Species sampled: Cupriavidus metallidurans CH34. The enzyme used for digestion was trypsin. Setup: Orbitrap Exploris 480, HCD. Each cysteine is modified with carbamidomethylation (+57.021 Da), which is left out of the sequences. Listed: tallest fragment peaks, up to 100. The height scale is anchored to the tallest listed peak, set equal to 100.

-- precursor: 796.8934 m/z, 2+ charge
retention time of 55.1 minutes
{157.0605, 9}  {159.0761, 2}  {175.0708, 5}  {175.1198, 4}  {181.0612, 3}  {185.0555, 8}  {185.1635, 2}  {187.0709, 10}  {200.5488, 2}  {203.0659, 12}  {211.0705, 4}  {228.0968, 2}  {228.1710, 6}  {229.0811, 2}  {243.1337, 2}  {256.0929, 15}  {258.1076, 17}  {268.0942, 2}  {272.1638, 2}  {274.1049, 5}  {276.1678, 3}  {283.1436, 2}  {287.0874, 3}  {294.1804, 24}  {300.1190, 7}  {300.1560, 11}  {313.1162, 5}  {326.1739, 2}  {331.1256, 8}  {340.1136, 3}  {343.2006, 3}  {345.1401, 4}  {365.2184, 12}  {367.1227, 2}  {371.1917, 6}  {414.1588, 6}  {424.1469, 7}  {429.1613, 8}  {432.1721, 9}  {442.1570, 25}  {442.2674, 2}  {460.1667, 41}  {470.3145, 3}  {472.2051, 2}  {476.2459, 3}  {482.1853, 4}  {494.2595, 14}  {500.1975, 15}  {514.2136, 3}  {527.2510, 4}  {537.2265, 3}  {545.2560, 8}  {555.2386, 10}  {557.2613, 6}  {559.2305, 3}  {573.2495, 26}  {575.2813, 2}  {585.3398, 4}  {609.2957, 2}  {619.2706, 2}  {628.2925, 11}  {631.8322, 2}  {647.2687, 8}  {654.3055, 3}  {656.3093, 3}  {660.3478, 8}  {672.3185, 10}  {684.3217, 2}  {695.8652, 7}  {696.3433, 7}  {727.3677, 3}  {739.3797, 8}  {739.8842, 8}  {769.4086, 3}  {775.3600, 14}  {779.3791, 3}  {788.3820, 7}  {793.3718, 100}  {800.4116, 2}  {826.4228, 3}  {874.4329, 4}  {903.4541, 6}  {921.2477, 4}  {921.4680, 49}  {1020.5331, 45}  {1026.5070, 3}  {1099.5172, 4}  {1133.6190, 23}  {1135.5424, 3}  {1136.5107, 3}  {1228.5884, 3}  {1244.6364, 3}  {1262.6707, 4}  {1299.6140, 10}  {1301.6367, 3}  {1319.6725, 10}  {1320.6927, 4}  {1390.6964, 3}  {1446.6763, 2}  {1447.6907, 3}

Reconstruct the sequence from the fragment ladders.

Given a precursor m/z of 796.8934 and a charge of 2+, the neutral mass equals 1591.772 Da.

y-ion ladder, read starting at the C-terminus, from H2O plus a proton (19.018):
y2 294.1804: +275.1626 = a gap that could be F + K
y3 365.2184: +71.0380 = A
y4 494.2595: +129.0411 = E
y5 609.2957: +115.0362 = D
y7 793.3718: +184.0761 = a gap that could be P + S
y8 921.4680: +128.0962 = K
y9 1020.5331: +99.0651 = V
y10 1133.6190: +113.0859 = L/I
y11 1262.6707: +129.0517 = E
y12 1319.6725: +57.0018 = G
Mass difference, last y ion to MH+: 273.11 = a gap that could be C(+57.02) + L/I, or S + W

Start at 1.007 (a proton) and follow the b series from the N-terminus:
b2 203.0659: +202.0586 = a gap that could be A + M, or D + S
b3 274.1049: +71.0390 = A
b4 331.1256: +57.0207 = G
b5 460.1667: +129.0411 = E
b6 573.2495: +113.0828 = L/I
b7 672.3185: +99.0690 = V
b8 800.4116: +128.0931 = K
b ion 1099.5172: +299.1056 = a gap of unknown composition
b ion 1299.6140: +200.0968 = a gap that could be A + E, or L/I + S, or T + V
b ion 1446.6763: +147.0623 = F
From the last b ion to the whole peptide (MH+, less water): 128.09 = K

Combined: {202.0586}AGELVK{184.0761}DEAFK. These steps give only the mass of each gap. L is written for L/I.

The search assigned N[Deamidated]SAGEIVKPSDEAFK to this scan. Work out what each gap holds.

- N[Deamidated]S: calculated 202.059, observed 202.0586
- PS: calculated 184.085, observed 184.0761
Its calculated mass is 1591.773 Da, and the precursor gives 1591.772.

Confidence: very high, 99%
Interpreted peaks: 793.3718: y_7 | 921.4680: y_8 | 1020.5331: y_9 | 460.1667: b_5 | 573.2495: b_6 | 442.1570: b_5-H2O | 294.1804: y_2 | 1133.6190: y_10 | 258.1076: int. AGE | 256.0929: b_3-H2O | 500.1975: int. PSDEA | 775.3600: y_7-H2O | 494.2595: y_4 | 203.0659: b_2 | 365.2184: y_3 | 300.1560: int. GEI | 1319.6725: y_12 | 672.3185: b_7 | 187.0709: int. GE | 555.2386: b_6-H2O | 1299.6140: b_13 | 432.1721: a_5 | 331.1256: b_4 | 660.3478: y_12^2+ | 739.8842: y_14^2+ 13C | 739.3797: y_14^2+ | 185.0555: b_2-H2O | 647.2687: int. PSDEAF | 545.2560: a_6 | 429.1613: int. PSDE | 788.3820: prec-NH3^2+ | 300.1190: int. PSD | 695.8652: y_13^2+ | 228.1710: int. VK | 903.4541: y_8-H2O | 371.1917: int. AGEI | 175.0708: a_2 | 313.1162: b_4-H2O | 274.1049: b_3 | 1262.6707: y_11 | 345.1401: int. SAGE | 1099.5172: b_11 | 654.3055: b_7-H2O | 476.2459: y_4-H2O | 276.1678: y_2-H2O | 1244.6364: y_11-H2O | 1447.6907: b_14 13C | 243.1337: int. EI | 159.0761: int. SA | 1446.6763: b_14 | 609.2957: y_5 | 631.8322: y_11^2+ | 800.4116: b_8